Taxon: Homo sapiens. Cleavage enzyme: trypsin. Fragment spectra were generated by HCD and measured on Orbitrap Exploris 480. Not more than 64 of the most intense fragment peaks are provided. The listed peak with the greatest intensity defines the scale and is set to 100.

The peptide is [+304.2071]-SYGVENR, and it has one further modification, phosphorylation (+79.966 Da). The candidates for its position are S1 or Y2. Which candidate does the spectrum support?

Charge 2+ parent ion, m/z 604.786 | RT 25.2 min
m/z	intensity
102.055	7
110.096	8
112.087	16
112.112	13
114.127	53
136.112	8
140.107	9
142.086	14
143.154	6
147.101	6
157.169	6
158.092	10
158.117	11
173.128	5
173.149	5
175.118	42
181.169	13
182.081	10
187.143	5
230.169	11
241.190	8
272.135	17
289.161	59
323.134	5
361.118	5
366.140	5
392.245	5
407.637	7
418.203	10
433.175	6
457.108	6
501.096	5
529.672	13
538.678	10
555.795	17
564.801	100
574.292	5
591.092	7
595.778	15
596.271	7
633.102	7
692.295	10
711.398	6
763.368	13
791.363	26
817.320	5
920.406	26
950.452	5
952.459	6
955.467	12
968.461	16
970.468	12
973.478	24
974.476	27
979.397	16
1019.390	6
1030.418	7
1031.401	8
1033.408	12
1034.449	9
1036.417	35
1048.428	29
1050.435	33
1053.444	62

Checked against b1 at 392.245 and y6 at 817.320: Y2 fits, no fit for S1. Result: site Y2, [+304.2071]-SY[+79.9663]GVENR.

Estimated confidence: confident
Ions assigned: {"y2": 289.16, "y1": 175.12, "b5": 920.41, "b4": 791.36, "y2-NH3": 272.14, "precursor-H3PO4++": 555.80, "imm(R-NH3)": 112.09, "precursor-H2O++": 595.78, "a4": 763.37, "y1-NH3": 158.09, "y3": 418.20, "b3": 692.30, "b6": 1034.45, "precursor-NH3++": 596.27, "imm(E)": 102.06, "b1": 392.25, "y6": 817.32, "y5": 574.29}